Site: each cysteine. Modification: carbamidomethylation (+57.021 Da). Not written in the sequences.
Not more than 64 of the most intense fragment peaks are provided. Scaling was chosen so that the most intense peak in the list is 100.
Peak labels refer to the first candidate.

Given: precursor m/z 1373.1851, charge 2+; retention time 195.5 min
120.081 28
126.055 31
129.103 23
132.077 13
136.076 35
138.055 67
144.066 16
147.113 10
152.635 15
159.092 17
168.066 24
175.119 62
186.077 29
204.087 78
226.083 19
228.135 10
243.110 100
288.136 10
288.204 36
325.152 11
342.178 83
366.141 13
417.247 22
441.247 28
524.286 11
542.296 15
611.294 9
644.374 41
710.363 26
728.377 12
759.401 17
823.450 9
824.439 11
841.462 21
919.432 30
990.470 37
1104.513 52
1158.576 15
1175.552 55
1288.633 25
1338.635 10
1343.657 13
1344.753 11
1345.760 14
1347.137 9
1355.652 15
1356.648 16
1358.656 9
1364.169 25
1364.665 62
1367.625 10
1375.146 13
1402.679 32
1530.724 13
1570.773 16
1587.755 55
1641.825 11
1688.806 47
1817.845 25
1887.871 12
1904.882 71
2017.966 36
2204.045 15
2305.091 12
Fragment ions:
175.12,y1 +R
288.20,y2 +I
417.25,y3 +E
644.37,y5 +NL
759.40,y6 +D
919.43,y7 +C
990.47,y8 +A
1104.51,y9 +N
1175.55,y10 +A
1288.63,y11 +L
1402.68,y12 +N
1530.72,y13 +Q
1587.76,y14 +G
1688.81,y15 +T
1817.85,y16 +E
1904.88,y17 +S
2017.97,y18 +L
2204.05,y19 +W
2305.09,y20 +T
243.11,b2 +NQ
342.18,b3 +V
441.25,b4 +V
542.30,b5 +T
728.38,b6 +W
841.46,b7 +L
1158.58,b10 +SET
1343.66,b12 +GQ
1641.83,b15 +NLA
1887.87,y17-NH3
226.08,b2-NH3
325.15,b3-NH3
524.29,b5-H2O
710.36,b6-H2O
823.45,b7-H2O
824.44,b7-NH3
1364.17,precursor-H2O²⁺
1364.67,precursor-NH3²⁺
228.14,internal-QV
288.14,internal-TW
159.09,imm(W)
Peptide candidates:
1. NQVVTWLSETGQNLANACDNLEIR - confident
Molecular formula: C115H185N35O41S; Calculated mass: 2744.3188 Da; Error: +13.4 ppm; Bond coverage: 21 of 23

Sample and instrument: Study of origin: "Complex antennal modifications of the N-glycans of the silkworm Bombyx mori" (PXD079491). organism=Bombyx mori. Silkworm proteins, HILIC-enriched and trypsin-digested in solution (or gel bands in-gel digested), run on an Ultimate 3000 nano-HPLC with PepMap precolumn and a Q Exactive HF by LC-MS/MS. The sample was digested using trypsin. The instrument was Q Exactive HF, and the fragmentation method was HCD.